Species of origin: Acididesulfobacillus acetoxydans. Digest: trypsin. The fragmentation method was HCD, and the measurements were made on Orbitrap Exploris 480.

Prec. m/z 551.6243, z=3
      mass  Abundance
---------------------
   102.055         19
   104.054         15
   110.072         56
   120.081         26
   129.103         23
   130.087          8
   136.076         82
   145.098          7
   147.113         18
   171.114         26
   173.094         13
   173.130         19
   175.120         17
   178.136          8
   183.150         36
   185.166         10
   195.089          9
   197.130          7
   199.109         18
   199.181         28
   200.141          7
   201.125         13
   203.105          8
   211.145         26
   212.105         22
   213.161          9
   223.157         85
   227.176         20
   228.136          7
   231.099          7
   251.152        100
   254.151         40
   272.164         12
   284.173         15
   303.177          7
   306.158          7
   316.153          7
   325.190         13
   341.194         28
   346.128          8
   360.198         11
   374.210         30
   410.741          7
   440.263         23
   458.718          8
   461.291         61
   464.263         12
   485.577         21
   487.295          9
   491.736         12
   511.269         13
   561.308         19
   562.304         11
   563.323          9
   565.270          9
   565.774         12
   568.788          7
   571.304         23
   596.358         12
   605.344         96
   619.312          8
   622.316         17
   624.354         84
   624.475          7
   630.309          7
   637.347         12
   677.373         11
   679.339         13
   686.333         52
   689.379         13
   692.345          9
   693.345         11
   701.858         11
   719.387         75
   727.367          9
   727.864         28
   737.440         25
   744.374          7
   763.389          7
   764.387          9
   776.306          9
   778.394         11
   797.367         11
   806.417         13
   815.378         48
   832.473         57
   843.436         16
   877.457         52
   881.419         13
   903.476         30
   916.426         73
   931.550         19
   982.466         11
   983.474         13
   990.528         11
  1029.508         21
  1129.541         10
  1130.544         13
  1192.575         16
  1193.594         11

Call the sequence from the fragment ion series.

Converting the precursor at m/z 551.6243 (3+) to neutral mass gives 1651.851 Da.

Take water plus a proton (19.018) as the start and read the y series from the C-terminus:
y1 147.113: +128.095 = K
y2 284.173: +137.060 = H
y3 341.194: +57.021 = G
y4 440.263: +99.069 = V
y5 571.304: +131.041 = M
y6 686.333: +115.029 = D
y7 815.378: +129.045 = E
y8 916.426: +101.048 = T
y9 1029.508: +113.082 = L/I
y10 1192.575: +163.067 = Y
From the final y ion to the whole peptide (MH+): 460.28 = a stretch that the mass alone does not identify

b ladder as read from the N-terminus, with a proton (1.007) as the base:
b2 251.152: +250.145 = a gap that could be H + L/I
b4 461.291: +210.139 = a gap that could be L/I + P
b5 624.354: +163.063 = Y
b6 737.440: +113.086 = L/I

These singly charged ions give only part of the sequence: <gap 250.145><gap 210.139>YLTEDMVGHK. Read L as L or I.

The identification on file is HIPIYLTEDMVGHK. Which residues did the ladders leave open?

250.145: HI, 250.143 by calculation
210.139: PI, 210.137 by calculation
Peptide mass: 1651.839 Da (calculated).

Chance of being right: 99%
Explained peaks: b2 251.152, a2 223.157, b5 624.354, Imm-Y 136.076, y8 916.426, b4 461.291, Imm-H 110.072, y6 686.333, y7 815.378, internal-IP-28 183.150, internal-PIY 374.210, y3 341.194, internal-IP 211.145, b6 737.440, y1-18 129.103, y5 571.304, y4 440.263, y9 1029.508, Imm-E 102.055, y1 147.113, y10 1192.575, y2 284.173, Imm-M 104.054, a5 596.358, y12-17(2+) 693.345, y12(2+) 701.858, y7-18 797.367, internal-IPIY 487.295, internal-GH 195.089, y8(2+) 458.718, internal-TE-28 203.105, internal-TED 346.128, y1-17 130.087, b7-18(2+) 410.741, internal-TE 231.099
Likely also present: LLAENVAFAR/2 at m/z 552.32, with y1 175.120, b2 227.176, y4 464.263, y6 677.373, y7 806.417, y8 877.457